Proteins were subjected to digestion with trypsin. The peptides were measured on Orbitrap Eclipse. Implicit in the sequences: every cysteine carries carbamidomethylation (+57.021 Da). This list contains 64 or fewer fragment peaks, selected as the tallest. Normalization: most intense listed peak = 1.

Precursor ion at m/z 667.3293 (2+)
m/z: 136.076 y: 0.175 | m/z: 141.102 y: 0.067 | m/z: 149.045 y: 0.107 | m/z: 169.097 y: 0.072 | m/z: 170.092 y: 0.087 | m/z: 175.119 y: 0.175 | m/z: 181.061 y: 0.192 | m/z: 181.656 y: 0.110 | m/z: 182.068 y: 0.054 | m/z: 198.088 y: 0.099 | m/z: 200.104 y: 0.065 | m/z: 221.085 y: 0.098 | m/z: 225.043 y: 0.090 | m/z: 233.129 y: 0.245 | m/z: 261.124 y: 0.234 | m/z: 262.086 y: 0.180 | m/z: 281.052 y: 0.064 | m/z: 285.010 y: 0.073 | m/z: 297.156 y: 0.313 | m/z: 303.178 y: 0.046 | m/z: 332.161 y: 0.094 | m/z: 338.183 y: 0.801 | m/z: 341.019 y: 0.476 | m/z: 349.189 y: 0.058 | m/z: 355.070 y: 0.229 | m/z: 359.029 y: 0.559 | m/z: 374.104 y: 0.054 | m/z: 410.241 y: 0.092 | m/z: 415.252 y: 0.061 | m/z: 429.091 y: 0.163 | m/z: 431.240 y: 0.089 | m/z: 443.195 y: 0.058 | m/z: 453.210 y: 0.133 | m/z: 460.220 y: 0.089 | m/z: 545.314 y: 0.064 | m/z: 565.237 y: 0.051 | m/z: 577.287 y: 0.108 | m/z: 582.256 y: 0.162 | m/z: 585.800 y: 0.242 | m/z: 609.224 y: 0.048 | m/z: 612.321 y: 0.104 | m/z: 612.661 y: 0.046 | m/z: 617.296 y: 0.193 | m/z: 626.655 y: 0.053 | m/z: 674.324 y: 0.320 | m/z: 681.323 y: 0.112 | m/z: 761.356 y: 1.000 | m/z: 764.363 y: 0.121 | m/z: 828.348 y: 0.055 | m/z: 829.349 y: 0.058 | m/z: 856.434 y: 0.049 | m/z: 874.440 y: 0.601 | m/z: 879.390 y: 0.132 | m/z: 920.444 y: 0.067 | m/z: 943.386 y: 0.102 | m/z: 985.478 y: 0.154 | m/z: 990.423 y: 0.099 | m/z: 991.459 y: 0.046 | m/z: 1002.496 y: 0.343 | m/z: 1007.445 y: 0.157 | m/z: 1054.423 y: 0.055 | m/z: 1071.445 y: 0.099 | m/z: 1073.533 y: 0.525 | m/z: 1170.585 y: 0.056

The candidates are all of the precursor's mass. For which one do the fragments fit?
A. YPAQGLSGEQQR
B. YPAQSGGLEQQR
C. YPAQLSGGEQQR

Final answer: C, YPAQLSGGEQQR. Ion types: b and y; matched: 12 for A, 11 for B and 14 for C.

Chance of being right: 0.99
Matched peaks: 136.076 imm. Y, 141.102 int. PA-CO, 169.097 int. PA, 175.119 y1+, 200.104 int. AQ, 233.129 a2+, 261.124 b2+, 297.156 int. PAQ, 303.178 y2+, 332.161 b3+, 410.241 int. PAQL, 431.240 y3+, 443.195 b4-NH3+, 460.220 b4+, 577.287 y11-NH3++, 585.800 y11++, 617.296 y5+, 674.324 y6+, 761.356 y7+, 856.434 y8-H2O+, 874.440 y8+, 985.478 y9-NH3+, 1002.496 y9+, 1073.533 y10+, 1170.585 y11+
Probably mixed in: NM[+15.9949]QDM[+15.9949]VEDYR, 2+, precursor 666.76. Ions: 262.086 b2+, 338.183 y2+, 453.210 y3+, 582.256 y4+, 681.323 y5+, 943.386 y7+, 1071.445 y8+